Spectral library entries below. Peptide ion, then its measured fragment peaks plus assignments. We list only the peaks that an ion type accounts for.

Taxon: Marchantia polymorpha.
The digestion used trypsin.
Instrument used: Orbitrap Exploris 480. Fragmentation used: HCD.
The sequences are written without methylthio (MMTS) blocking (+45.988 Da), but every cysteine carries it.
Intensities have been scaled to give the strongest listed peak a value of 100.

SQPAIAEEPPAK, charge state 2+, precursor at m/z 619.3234
412.2546: 100% y4; 741.3766: 58% y7; 1022.5498: 58% y10; 169.0969: 57% internal PA;
216.0975: 54% b2; 854.4601: 39% y8; 511.7789: 24% y10²⁺; 141.1019: 23% internal PA-CO;
925.4963: 23% y9; 282.1806: 19% internal PAI; 611.3032: 13% internal PAIAEE; 670.3393: 13% y6;
541.2976: 11% y5; 129.1019: 11% y1-H2O; 199.0708: 9% b2-NH3; 147.1125: 9% y1;
394.2434: 8% y4-H2O; 315.2021: 7% y3; 523.2867: 7% y5-H2O; 188.1030: 7% a2;
353.2179: 6% internal PAIA; 384.1881: 4% b4; 130.0862: 4% y1-NH3; 157.1333: 4% internal AI-CO;
266.1494: 4% internal PPA; 482.2609: 3% internal PAIAE; 652.3289: 3% y6-H2O; 185.1283: 3% internal AI;
313.1506: 3% b3; 218.1501: 3% y2; 201.0868: 3% internal AE; 198.0862: 3% b2-H2O;
330.1284: 3% internal AEE; 427.1819: 2% internal AEEP
Est. probability: 99%